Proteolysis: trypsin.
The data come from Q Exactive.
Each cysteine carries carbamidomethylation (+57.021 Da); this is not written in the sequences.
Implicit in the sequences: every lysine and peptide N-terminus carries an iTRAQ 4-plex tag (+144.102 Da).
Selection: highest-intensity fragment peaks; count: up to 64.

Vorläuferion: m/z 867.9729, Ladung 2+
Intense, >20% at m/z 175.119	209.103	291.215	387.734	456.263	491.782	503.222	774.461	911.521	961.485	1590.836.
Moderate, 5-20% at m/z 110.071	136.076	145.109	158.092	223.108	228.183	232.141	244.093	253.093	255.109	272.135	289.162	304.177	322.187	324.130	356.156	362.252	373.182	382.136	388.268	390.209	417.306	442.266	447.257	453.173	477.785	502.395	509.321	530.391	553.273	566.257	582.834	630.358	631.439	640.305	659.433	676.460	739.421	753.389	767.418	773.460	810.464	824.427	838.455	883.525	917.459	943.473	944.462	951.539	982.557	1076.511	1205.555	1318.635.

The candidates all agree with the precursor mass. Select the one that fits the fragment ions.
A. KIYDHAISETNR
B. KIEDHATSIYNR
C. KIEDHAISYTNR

Result: C, KIEDHAISYTNR. How many b and y ions does each candidate match? 7 for A, 15 for B and 18 for C.

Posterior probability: 0.99
Assignments: 175.119 y1, 289.162 y2, 390.209 y3, 553.273 y4, 640.305 y5, 753.389 y6, 824.427 y7, 961.485 y8, 1076.511 y9, 1205.555 y10, 1318.635 y11, 417.306 b1, 530.391 b2, 659.433 b3, 774.461 b4, 911.521 b5, 982.557 b6, 491.782 b6++, 158.092 y1-NH3, 272.135 y2-NH3, 373.182 y3-NH3, 943.473 y8-H2O, 944.462 y8-NH3, 582.834 b8-H2O++, 502.395 a2, 631.439 a3, 883.525 a5, 209.103 int HA, 253.093 int DH, 322.187 int HAI, 324.130 int DHA, 382.136 int EDH, 453.173 int EDHA, 110.071 imm(H), 136.076 imm(Y), 145.109 whole tag